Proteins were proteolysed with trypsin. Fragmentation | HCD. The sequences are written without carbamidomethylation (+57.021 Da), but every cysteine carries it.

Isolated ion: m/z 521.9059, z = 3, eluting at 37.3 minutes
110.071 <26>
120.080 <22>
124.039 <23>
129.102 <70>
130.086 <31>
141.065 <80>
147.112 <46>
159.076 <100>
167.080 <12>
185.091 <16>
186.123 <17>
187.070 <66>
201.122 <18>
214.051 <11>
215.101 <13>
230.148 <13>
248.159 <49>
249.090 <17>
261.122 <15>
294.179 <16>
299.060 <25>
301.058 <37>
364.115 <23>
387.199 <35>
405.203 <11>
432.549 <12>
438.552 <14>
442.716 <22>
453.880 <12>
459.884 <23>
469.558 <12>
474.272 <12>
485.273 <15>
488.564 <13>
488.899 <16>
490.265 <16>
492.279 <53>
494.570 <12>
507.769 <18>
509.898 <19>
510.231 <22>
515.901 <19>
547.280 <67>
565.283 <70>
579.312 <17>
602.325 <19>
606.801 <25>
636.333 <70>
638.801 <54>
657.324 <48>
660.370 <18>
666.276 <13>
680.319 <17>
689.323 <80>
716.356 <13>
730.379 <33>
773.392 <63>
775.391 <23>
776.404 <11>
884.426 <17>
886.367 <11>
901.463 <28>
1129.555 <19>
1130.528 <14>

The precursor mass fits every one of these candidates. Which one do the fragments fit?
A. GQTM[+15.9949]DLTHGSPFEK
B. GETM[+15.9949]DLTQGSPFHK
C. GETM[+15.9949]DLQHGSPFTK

Option C.

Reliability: 0.99
Matched peaks: 110.07 (immonium H), 120.08 (immonium F), 129.10 (y1-H2O), 130.09 (y1-NH3), 147.11 (y1), 159.08 (a2), 167.08 (SP-H2O internal), 185.09 (SP internal), 187.07 (b2), 230.15 (y2-H2O), 248.16 (y2), 249.09 (TM[+15.9949] internal), 364.12 (TM[+15.9949]D internal), 387.20 (y7 2+), 442.72 (y8-NH3 2+), 459.88 (y12 3+), 474.27 (y4-H2O), 492.28 (y4), 507.77 (y9 2+), 515.90 (precursor-H2O 3+), 565.28 (y10 2+), 579.31 (y5), 606.80 (y11-CH4SO 2+), 636.33 (y6), 638.80 (y11 2+), 657.32 (y12-CH4SO 2+), 680.32 (y12-H2O 2+), 689.32 (y12 2+), 773.39 (y7), 884.43 (y8-NH3), 1129.56 (y10)